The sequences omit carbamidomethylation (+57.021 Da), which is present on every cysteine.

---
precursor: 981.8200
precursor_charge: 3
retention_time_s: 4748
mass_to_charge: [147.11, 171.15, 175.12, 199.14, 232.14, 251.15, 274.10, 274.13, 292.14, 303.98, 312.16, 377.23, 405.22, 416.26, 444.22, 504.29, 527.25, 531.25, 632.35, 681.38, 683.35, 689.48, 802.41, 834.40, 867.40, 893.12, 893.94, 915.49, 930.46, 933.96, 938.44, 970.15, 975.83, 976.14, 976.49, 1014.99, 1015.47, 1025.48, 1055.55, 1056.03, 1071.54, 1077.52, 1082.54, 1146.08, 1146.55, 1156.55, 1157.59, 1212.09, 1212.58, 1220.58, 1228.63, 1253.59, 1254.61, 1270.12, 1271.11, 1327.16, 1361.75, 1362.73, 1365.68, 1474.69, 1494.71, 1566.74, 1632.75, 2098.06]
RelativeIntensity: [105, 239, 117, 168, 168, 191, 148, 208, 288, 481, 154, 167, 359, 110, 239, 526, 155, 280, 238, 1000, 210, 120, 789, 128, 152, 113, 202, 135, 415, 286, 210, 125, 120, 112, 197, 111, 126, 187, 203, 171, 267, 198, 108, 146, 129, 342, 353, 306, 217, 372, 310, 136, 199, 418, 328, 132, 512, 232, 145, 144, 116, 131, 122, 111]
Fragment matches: y1 +R 175.12, y3 +QI 416.26, y7 802.41, y8 +I 915.49, y11 +GNA 1157.59, y12 +A 1228.63, y13 +H 1365.68, y13(2+) 683.35, y17(2+) 933.96, y22(2+) 1156.55, y23(2+) +Q 1220.58, y24(2+) +V 1270.12, y26(3+) +HL 930.46, b3 +GPH 292.14, b4 +L 405.22, b5 +V 504.29, b6 +Q 632.35, b8 +SD 834.40, b11 +GSV 1077.52, b17(2+) 893.94, b20(2+) +GNA 1014.99, b21(2+) +I 1071.54, y10-H2O 1082.54, y23-NH3(2+) 1212.09, b3-H2O 274.13, a4 377.23, prec-H2O(3+) 975.83, prec-NH3(3+) 976.14, int. HL 251.15
Possible peptides:
- GPHLVQSDGSVPFWAHAGNAIPSSDQIR: fairly confident
Calculated mass: 2942.4424 Da
Bond coverage: 14 of 27
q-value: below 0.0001
Protein: Lectin, mannose binding 1 (LMAN1, F1ME46)

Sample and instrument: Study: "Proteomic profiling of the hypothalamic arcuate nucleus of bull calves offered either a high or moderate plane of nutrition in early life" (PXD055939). The sample is from Bos taurus. Tissue homogenised with beads, protein extracted and digested with the PreOmics iST kit; peptides in 3% acetonitrile/0.1% formic acid analysed by label-free nanoLC-MS/MS on an M-Class UPLC coupled to a Q Exactive HF-X; MaxQuant/Andromeda search. Experimental condition: material: hypothalamic arcuate nucleus. The protease here was trypsin. Ions fragmented via HCD.